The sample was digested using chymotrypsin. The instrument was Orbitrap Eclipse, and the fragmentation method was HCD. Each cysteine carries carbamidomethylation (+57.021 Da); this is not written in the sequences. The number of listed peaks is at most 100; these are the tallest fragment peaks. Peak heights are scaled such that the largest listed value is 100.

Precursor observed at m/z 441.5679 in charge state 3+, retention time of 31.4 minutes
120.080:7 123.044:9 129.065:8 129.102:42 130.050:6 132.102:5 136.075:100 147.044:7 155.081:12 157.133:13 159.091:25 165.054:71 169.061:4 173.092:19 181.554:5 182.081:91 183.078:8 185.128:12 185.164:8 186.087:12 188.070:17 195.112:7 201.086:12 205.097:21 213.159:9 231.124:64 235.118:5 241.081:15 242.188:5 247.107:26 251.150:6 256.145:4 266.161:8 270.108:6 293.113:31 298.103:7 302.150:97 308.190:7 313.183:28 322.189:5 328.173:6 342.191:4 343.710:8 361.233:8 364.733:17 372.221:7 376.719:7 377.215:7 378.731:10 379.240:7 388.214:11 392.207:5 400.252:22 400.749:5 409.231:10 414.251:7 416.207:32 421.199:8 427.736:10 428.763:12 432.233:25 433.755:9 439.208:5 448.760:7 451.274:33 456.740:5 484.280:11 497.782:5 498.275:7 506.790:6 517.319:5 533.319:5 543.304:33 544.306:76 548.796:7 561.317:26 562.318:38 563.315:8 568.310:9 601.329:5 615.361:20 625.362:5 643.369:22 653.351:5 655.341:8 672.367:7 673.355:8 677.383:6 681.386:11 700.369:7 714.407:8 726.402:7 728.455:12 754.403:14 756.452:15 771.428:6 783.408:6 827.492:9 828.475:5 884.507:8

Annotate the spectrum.
182.08 = y1 +Y, 416.21 = b3 +RCV, 544.31 = b4 +K, 643.37 = b5 +V, 322.19 = b5++, 756.45 = b6 +L, 378.73 = b6++, 827.49 = b7 +A, 414.25 = b7++, 884.51 = b8 +G, 506.79 = b9++ +Q, 293.11 = y2-H2O, 625.36 = b5-H2O, 313.18 = b5-H2O++, 433.76 = b8-H2O++, 497.78 = b9-H2O++, 498.28 = b9-NH3++, 388.21 = a3, 728.46 = a6, 136.08 = imm(Y)

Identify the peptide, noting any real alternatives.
{"RCVKVLAGQEY": "99%"}

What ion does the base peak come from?
At m/z 136.075 the ion is imm(Y), which denotes the immonium ion of tyrosine.